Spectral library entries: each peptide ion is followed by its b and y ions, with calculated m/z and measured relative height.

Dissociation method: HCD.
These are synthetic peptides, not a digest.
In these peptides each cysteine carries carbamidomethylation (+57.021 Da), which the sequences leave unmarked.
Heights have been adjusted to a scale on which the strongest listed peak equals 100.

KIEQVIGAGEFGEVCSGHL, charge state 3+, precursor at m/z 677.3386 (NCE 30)
```text
132.102: 26 (y1)
242.186: 8 (b2)
269.161: 24 (y2)
287.126: 6 (y5 2+)
326.182: 12 (y3)
336.660: 8 (y6 2+)
413.214: 31 (y4)
420.253: 8 (b8 2+)
499.287: 12 (b4)
503.227: 15 (y9 2+)
573.245: 67 (y5)
598.356: 31 (b5)
672.313: 60 (y6)
711.440: 27 (b6)
768.461: 21 (b7)
801.356: 24 (y7)
839.499: 28 (b8)
858.377: 100 (y8)
896.520: 26 (b9)
1005.446: 38 (y9)
1025.563: 67 (b10)
```

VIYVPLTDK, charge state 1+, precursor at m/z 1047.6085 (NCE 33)
```text
147.113: 3 (y1)
213.160: 38 (b2)
262.140: 7 (y2)
363.187: 27 (y3)
376.223: 48 (b3)
476.271: 6 (y4)
573.324: 100 (y5)
672.393: 9 (y6)
835.456: 5 (y7)
```

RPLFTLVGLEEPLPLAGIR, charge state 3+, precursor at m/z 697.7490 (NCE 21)
```text
175.119: 2 (y1)
288.203: 2 (y2)
313.703: 17 (y6 2+)
345.224: 4 (y3)
364.726: 2 (b6 2+)
414.261: 5 (b7 2+)
416.262: 2 (y4)
418.771: 44 (y8 2+)
442.771: 14 (b8 2+)
483.293: 10 (y9 2+)
499.313: 18 (b9 2+)
514.314: 2 (b4)
547.814: 5 (y10 2+)
563.835: 49 (b10 2+)
604.356: 2 (y11 2+)
626.398: 39 (y6)
628.356: 75 (b11 2+)
632.867: 3 (y12 2+)
676.882: 15 (b12 2+)
728.445: 8 (b6)
733.424: 13 (b13 2+)
739.482: 4 (y7)
827.514: 18 (b7)
836.535: 100 (y8)
884.535: 23 (b8)
965.578: 22 (y9)
997.619: 16 (b9)
1094.620: 14 (y10)
1126.662: 11 (b10)
1255.704: 24 (b11)
1264.726: 3 (y12)
1465.841: 2 (b13)
```

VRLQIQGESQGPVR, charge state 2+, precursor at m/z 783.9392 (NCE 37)
```text
175.119: 100 (y1)
256.177: 23 (b2)
428.262: 18 (y4)
643.352: 38 (y6)
829.416: 38 (y8)
924.526: 31 (b8)
957.475: 26 (y9)
1070.559: 33 (y10)
1196.638: 25 (b11)
1311.702: 32 (y12)
```

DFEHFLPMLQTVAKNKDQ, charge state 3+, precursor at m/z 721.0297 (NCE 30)
```text
147.076: 46 (y1)
262.103: 17 (y2)
263.103: 13 (b2)
316.672: 4 (y5 2+)
352.190: 9 (y6 2+)
390.198: 14 (y3)
392.145: 4 (b3)
395.182: 4 (b6 2+)
401.725: 11 (y7 2+)
443.708: 39 (b7 2+)
452.248: 16 (y8 2+)
504.241: 29 (y4)
509.229: 13 (b8 2+)
516.278: 13 (y9 2+)
529.204: 33 (b4)
565.771: 15 (b9 2+)
572.820: 12 (y10 2+)
629.800: 6 (b10 2+)
632.336: 33 (y5)
676.273: 51 (b5)
680.324: 14 (b11 2+)
686.866: 42 (y12 2+)
703.373: 73 (y6)
743.408: 23 (y13 2+)
789.357: 100 (b6)
802.442: 35 (y7)
816.943: 17 (y14 2+)
885.472: 19 (y15 2+)
886.445: 18 (b15 2+)
903.489: 52 (y8)
949.993: 3 (y16 2+)
950.493: 10 (b16 2+)
1008.006: 8 (b17 2+)
1017.450: 62 (b8)
1031.548: 11 (y9)
1130.534: 28 (b9)
1144.632: 7 (y10)
1258.593: 7 (b10)
1372.725: 6 (y12)
```